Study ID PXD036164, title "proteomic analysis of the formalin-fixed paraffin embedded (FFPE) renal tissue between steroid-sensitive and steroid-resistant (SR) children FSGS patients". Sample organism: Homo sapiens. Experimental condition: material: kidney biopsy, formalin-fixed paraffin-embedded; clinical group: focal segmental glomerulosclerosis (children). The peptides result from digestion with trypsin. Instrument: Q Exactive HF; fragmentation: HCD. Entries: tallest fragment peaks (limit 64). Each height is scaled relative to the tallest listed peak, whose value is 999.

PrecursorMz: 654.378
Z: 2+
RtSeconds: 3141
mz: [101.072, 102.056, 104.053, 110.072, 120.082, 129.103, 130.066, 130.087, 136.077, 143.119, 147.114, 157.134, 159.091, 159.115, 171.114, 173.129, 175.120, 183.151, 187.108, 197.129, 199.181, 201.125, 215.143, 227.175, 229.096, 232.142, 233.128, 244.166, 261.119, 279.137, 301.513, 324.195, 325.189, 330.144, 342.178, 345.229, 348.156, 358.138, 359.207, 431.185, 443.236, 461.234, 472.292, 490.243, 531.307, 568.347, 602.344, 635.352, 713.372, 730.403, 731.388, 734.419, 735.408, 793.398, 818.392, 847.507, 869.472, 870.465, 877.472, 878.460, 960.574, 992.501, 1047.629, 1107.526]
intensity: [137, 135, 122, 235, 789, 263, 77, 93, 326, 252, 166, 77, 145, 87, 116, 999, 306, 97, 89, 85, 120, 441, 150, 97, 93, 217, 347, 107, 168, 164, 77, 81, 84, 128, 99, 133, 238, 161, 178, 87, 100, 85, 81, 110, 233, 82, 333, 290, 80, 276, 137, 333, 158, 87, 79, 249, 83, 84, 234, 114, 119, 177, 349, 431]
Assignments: 175.120 y1 | 359.207 y3 | 472.292 y4 | 635.352 y5 | 734.419 y6 | 847.507 y7 | 960.574 y8 | 1047.629 y9 | 261.119 b2 | 348.156 b3 | 461.234 b4 | 342.178 y3-NH3 | 330.144 b3-H2O | 443.236 b4-H2O | 233.128 a2 | 136.077 imm Y
Proposed sequence: PYSLLVYIPSR
Conf.: 99%
PTMs: none
Monoisotopic mass: 1306.7285 Da
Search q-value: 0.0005
Organism: Homo sapiens
Neutral mass: 1306.741 Da
Residues the ladder does not order: P1-Y2, P9-S10